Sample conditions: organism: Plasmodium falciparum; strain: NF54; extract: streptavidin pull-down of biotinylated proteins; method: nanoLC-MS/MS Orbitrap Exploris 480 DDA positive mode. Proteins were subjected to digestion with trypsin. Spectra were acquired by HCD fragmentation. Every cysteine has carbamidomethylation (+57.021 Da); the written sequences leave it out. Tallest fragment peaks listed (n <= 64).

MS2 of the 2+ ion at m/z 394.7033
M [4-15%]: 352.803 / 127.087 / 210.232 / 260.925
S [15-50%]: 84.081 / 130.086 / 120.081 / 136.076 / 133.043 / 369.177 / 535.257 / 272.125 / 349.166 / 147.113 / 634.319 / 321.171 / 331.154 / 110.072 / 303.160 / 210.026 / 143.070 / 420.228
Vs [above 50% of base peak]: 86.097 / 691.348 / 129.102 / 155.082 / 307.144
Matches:
1. PGVDLCK - 0.99
Elemental formula: C33H57N9O11S
Precursor mass error: +2.8 ppm
Matched intensity: 72%
Backbone bonds with an ion: 6 of 6
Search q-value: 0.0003
Precursor neutral mass: 787.392 Da
Residues the ladder does not order: none
Matched peaks: imm K-NH3 84.081; imm L/I 86.097; a(2) 127.087; y(1)-H2O 129.102; y(1)-NH3 130.086; imm C(cam) 133.043; y(1) 147.113; b(2) 155.082; internal GVD 272.125; y(2) 307.144; b(4) 369.177; y(3) 420.228; y(4) 535.257; y(5) 634.319; y(6) 691.348